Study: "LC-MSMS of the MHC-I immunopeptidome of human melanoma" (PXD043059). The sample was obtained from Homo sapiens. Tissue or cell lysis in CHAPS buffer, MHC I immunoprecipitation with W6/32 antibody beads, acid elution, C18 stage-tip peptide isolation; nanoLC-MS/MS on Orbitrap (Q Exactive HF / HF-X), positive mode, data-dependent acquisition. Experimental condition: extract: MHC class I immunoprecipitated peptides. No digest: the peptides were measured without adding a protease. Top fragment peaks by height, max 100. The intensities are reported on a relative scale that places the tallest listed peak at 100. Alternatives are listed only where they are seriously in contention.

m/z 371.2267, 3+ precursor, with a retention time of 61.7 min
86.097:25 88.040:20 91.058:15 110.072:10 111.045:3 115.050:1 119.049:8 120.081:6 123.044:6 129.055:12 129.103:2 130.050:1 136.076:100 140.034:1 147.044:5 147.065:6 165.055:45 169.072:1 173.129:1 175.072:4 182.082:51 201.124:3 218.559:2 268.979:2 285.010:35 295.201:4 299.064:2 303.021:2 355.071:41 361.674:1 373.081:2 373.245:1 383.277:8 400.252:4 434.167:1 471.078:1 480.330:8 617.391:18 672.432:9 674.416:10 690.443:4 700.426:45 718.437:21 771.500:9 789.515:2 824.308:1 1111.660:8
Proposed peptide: RILPHTVLY
Reliability: very high
Modified residues: none; Chemical formula: C53H86N14O12; Monoisotopic mass: 1110.6550 Da; Precursor mass error: +3.0 ppm; Matched intensity: 54%; Bonds covered: 5 of 8; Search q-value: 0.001; Organism: Homo sapiens; Observed mass: 1110.658 Da; Residues the ladder does not order: R1-L3, V7-L8
Peaks accounted for: 182.082 [y1 +Y], 383.277 [b3 +RIL], 480.330 [b4 +P], 617.391 [b5 +H], 718.437 [b6 +T], 700.426 [b6-H2O], 400.252 [b7-H2O 2+], 690.443 [a6], 1111.660 [parent], 173.129 [int TV-CO], 201.124 [int TV], 86.097 [imm L/I], 110.072 [imm H], 136.076 [imm Y]